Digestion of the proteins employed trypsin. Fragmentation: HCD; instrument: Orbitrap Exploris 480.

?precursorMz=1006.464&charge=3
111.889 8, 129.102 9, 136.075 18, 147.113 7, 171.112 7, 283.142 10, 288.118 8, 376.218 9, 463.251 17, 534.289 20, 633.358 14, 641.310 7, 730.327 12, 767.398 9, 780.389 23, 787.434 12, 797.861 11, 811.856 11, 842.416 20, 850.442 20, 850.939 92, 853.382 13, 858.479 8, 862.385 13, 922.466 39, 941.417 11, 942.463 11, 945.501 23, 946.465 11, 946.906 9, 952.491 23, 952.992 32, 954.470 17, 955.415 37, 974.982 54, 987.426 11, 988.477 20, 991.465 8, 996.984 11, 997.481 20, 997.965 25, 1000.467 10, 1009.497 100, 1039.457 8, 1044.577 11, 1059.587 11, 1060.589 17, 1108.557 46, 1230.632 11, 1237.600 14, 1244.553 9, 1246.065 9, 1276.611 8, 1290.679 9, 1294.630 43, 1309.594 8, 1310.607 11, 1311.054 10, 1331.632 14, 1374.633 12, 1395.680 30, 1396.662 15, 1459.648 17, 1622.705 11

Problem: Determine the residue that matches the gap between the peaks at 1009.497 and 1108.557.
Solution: Gap: 99.060 | Match: valine (V) | Residue mass: 99.068

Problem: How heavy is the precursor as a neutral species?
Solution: 3016.370 Da [(m/z − 1.00728) × 3].

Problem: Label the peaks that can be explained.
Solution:
y(1) 147.113
y(4) 376.218
y(5) 463.251
y(6) 534.289
y(7) 633.358
y(8) 780.389
y(10) 922.466
y(11) 1009.497
y(12) 1108.557
y(13) 1237.600
y(14) 1294.630
y(15) 1395.680
y(25)++ 1246.065
b(2) 171.112
b(10) 987.426
b(12) 1244.553
b(15) 1459.648
b(15)++ 730.327
b(16) 1622.705
b(16)++ 811.856
b(17)++ 862.385
b(19)++ 955.415
y(1)-H2O 129.102
y(9)-CH4SO 787.434
y(11)-CH4SO 945.501
y(14)-CH4SO 1230.632
y(14)-H2O 1276.611
b(17)-H2O++ 853.382
b(19)-NH3++ 946.906
b(21)-H2O++ 1039.457
p-H2O+++ 1000.467
internal-TGE 288.118
Imm-Y 136.075

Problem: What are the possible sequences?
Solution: IGVGAENC(cam)ADKESGAYTGEVSAAM(ox)VASTGAK
Probability: 99%

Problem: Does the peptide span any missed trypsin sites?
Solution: Yes, 1; the enzyme did not cut after K11.

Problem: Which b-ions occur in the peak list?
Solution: b2, b10, b12, b15, b16, b17 and b19.

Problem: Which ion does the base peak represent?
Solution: It is y(11) at m/z 1009.497: the last 11 residues (SAAMVASTGAK), charge 1+.

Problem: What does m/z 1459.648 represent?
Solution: That peak, m/z 1459.648, is b(15): the first 15 residues (IGVGAENCADKESGA), charge 1+.